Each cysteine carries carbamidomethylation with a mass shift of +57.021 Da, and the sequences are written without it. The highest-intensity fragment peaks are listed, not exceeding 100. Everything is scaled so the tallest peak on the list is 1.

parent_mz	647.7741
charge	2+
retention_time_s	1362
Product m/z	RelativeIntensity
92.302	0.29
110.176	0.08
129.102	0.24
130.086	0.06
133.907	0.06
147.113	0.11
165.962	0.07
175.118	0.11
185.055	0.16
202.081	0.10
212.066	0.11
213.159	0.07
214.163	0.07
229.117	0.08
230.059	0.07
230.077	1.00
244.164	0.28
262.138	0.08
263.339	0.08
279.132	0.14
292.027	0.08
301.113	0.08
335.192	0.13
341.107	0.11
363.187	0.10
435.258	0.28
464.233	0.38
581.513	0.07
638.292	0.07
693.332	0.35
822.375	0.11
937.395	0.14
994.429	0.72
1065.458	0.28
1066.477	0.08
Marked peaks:
| m/z | ion |
|---|---|
| 147.113 | y1 +K |
| 262.138 | y2 +D |
| 363.187 | y3 +T |
| 464.233 | y4 +T |
| 693.332 | y6 +TQ |
| 822.375 | y7 +E |
| 937.395 | y8 +D |
| 994.429 | y9 +G |
| 1065.458 | y10 +A |
| 230.077 | b2 +DN |
| 301.113 | b3 +A |
| 129.102 | y1-H2O |
| 130.086 | y1-NH3 |
| 212.066 | b2-H2O |
| 341.107 | b4-NH3 |
| 202.081 | a2 |
Best candidate: DNAGDETQTTDK
Match confidence: secure
Modifications: none
Molecular formula: C49H79N15O26
Calculated mass: 1293.5321 Da
Error: +1.2 ppm
Explained intensity: 64%
Bonds covered: 9 of 11
From protein: Podoplanin (Pdpn, Q62011)
Location: 121-132

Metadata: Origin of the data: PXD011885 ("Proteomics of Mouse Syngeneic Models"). This sample is of Mus musculus origin. Recorded for this sample: strain: EMT6; tumor type: breast cancer; extract: membrane-enriched fraction. The proteins had been digested by trypsin. The mass spectrometer used was Q Exactive, with HCD as the fragmentation method.